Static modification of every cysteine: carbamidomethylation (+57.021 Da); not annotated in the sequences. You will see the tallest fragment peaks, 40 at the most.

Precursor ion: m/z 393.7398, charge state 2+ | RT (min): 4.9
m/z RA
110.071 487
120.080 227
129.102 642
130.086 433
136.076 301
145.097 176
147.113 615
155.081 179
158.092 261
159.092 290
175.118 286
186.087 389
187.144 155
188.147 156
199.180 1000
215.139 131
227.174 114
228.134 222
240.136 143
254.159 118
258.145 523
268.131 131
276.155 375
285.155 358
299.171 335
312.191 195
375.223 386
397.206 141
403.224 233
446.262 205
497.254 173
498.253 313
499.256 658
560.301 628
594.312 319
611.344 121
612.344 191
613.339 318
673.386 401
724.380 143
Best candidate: IINAVEK, firm
Mods: none | Formula: C35H63N9O11 | Monoisotopic mass: 785.4647 Da | Precursor mass error: +0.4 ppm | Bonds covered: 6 of 6 | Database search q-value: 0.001 | Precursor neutral mass: 785.465 Da | Order not fixed by the main ion series: none
Assignments:
m/z 199.180: a2
m/z 129.102: y1-H2O
m/z 560.301: y5
m/z 147.113: y1
m/z 258.145: y2-H2O
m/z 130.086: y1-NH3
m/z 673.386: y6
m/z 375.223: y3
m/z 276.155: y2
m/z 285.155: internal-NAV
m/z 299.171: internal-INA
m/z 446.262: y4
m/z 227.174: b2

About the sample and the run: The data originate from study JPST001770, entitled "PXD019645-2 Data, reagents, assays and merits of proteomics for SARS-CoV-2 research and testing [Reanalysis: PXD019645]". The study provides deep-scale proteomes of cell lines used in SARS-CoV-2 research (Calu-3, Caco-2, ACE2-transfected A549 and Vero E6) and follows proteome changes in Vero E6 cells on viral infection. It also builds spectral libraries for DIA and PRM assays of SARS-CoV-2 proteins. Digestion of the proteins employed trypsin. What were the spectra measured on? Orbitrap Fusion Lumos.